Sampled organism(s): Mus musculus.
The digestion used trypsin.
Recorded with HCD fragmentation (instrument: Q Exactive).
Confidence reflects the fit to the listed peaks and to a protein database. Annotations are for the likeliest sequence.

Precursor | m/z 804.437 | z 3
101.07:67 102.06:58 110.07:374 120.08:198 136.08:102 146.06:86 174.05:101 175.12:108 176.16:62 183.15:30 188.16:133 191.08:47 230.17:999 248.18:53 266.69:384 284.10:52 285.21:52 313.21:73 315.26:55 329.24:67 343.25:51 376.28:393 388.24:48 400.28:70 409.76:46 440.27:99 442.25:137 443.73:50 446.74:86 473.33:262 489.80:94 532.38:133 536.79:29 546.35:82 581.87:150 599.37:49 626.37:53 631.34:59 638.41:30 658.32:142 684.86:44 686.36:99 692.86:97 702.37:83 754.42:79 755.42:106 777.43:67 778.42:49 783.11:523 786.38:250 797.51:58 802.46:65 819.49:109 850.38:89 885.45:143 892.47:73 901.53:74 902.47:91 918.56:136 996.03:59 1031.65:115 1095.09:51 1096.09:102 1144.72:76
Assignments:
230.17	intact tag
783.11	precursor-CH4SO^3
376.28	y1
266.69	y2^2
786.38	b5-CH4SO
885.45	b6-CH4SO
658.32	b4-CH4SO
442.25	b2-CH4SO
918.56	y6
532.38	y2
1031.65	y7
819.49	y5
850.38	b5
1144.72	y8
901.53	y6-NH3
101.07	Q immonium
802.46	y5-NH3
102.06	E immonium
Best hit: [TMT6plex]-M[Oxidation]ESEQVW[Trp->Kynurenin]QLLVTADRK[TMT6plex]
Confidence: 0.40
Also possible: none
Measured neutral mass: 2410.289 Da